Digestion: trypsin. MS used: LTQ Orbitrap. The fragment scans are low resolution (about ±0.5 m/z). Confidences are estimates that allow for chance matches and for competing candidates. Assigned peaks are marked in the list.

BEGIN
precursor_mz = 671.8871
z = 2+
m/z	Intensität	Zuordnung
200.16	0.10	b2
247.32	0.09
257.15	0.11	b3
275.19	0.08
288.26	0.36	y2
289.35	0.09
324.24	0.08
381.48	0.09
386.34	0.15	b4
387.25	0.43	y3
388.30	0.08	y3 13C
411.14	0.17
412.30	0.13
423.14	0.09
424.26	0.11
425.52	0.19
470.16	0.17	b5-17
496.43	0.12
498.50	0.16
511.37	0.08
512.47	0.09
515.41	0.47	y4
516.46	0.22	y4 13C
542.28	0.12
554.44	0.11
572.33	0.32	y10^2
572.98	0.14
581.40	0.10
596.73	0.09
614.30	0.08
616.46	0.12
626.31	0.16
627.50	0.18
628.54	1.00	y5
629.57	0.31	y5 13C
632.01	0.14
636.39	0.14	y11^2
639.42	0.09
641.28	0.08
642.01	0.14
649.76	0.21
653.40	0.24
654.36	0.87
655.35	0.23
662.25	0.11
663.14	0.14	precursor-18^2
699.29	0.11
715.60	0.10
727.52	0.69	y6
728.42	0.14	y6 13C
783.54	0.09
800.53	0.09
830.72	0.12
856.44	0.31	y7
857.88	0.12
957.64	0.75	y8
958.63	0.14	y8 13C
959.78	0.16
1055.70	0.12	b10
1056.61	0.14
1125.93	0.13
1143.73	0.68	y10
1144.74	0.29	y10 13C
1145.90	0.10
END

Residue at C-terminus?
It is arginine (R).

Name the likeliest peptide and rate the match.
AQGETEVLKVIR
Probability: 99%
Close rivals: none

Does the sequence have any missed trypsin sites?
Cleavage did not occur after K9; the total is 1.

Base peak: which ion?
m/z 628.54 represents y5, namely the last 5 residues (LKVIR), charge 1+.

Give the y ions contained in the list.
y2, y3, y4, y5, y6, y7, y8, y10 and y11.